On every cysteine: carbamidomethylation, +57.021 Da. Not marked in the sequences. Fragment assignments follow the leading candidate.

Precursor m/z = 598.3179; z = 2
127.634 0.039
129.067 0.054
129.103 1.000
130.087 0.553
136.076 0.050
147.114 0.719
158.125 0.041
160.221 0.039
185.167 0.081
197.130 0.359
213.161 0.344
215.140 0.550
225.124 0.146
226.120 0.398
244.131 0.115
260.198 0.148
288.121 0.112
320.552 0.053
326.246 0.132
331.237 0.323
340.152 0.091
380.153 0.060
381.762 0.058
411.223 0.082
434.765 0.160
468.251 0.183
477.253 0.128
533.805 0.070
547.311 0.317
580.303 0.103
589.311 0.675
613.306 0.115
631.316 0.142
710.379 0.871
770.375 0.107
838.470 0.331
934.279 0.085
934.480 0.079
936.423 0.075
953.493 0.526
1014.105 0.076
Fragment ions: 129.103 (y(1)-18), 710.379 (y(6)), 147.114 (y(1)), 589.311 (precursor-18(2+)), 130.087 (y(1)-17), 215.140 (a(2)), 953.493 (y(8)), 838.470 (y(7)), 331.237 (y(3)), 547.311 (y(5)), 468.251 (b(4)-18), 260.198 (y(2)), 225.124 (b(2)-18), 631.316 (b(5)-18), 477.253 (y(8)(2+)), 244.131 (int. DK), 288.121 (int. SEA), 340.152 (b(3)-18), 411.223 (y(7)-17(2+)), 936.423 (b(8)), 136.076 (Imm-Y)
Putative IDs:
#1 ELDKYSEALK	0.99
Mods: none
Formula: C53H86N12O19
Monoisotopic mass: 1194.6132 Da
Explained intensity: 74%
Backbone bonds with an ion: 7 of 9
Observed mass: 1194.621 Da
Residues the ladder does not order: E1-L2, S6-E7

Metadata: The sample is from Homo sapiens. Fragmentation by HCD.